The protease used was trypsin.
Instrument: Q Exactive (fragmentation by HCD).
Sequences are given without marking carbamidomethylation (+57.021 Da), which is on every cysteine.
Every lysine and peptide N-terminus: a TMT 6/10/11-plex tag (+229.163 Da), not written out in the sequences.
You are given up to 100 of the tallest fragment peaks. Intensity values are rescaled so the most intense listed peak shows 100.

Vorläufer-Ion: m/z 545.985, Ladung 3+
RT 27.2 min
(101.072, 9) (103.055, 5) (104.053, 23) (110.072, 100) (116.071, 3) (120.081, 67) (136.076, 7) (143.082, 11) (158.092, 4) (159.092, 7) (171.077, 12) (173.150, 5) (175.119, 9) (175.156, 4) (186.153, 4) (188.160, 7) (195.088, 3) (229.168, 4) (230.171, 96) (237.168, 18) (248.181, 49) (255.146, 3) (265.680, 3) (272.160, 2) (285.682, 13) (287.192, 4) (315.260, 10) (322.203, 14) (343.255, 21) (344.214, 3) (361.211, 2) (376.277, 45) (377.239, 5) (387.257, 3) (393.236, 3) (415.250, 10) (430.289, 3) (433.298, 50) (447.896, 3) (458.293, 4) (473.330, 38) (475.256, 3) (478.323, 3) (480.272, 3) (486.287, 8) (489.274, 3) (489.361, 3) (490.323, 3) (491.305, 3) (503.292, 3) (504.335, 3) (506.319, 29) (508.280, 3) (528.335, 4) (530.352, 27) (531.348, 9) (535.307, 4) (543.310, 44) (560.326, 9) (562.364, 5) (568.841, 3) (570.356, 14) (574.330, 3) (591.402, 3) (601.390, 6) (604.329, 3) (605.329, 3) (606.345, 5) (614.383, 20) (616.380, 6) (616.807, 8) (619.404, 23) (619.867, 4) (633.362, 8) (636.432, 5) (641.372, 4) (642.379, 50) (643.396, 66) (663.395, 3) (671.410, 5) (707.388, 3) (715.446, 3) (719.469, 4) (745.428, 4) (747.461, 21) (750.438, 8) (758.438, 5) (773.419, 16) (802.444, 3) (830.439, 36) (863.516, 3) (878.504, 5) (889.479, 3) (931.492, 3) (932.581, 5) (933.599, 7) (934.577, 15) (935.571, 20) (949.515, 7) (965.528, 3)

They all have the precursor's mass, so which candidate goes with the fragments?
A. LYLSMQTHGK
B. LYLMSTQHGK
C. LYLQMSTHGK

C. Matched b and y ions: 9 for A, 8 for B and 13 for C.

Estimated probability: 99%
Identified fragments:
101.07,Q immonium
104.05,M immonium
110.07,H immonium
136.08,Y immonium
230.17,intact tag
285.68,y3²⁺
315.26,a1
343.26,b1
376.28,y1
433.30,y2
478.32,a2
506.32,b2
570.36,y3
591.40,a3
601.39,b3-H2O
619.40,b3
671.41,y4
719.47,a4
747.46,b4
758.44,y5
878.50,b5
889.48,y6
965.53,b6